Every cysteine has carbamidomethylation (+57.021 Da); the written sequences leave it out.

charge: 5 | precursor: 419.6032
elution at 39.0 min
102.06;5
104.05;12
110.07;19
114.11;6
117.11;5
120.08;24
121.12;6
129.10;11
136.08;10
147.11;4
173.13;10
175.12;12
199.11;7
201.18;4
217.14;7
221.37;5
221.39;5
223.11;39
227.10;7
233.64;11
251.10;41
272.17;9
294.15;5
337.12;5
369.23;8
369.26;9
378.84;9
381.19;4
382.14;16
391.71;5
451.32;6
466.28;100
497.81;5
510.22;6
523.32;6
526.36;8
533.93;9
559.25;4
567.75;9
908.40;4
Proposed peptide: SYMIPENEFHHKDPPPR (0.90)
Mods: none | Theoretical neutral mass: 2092.9789 Da | Precursor mass error: +0.3 ppm | Bond coverage: 7 of 16 | Protein match: THO complex subunit 2 (THOC2, Q8NI27) | Position in protein: 1178-1194
Assignments: 175.12 y1, 272.17 y2, 369.23 y3, 466.28 y4, 233.64 y4(2+), 533.93 y13(3+), 251.10 b2, 382.14 b3, 223.11 a2, 199.11 int PE-CO, 227.10 int PE, 381.19 int HKD, 102.06 imm E, 104.05 imm M, 110.07 imm H, 120.08 imm F, 136.08 imm Y

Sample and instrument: Sample source (organism): Homo sapiens. Sample details: material: kidney tissue; method: LC-MS/MS, Q Exactive HF. Peptides were produced with trypsin as the protease. Fragmentation was done with HCD.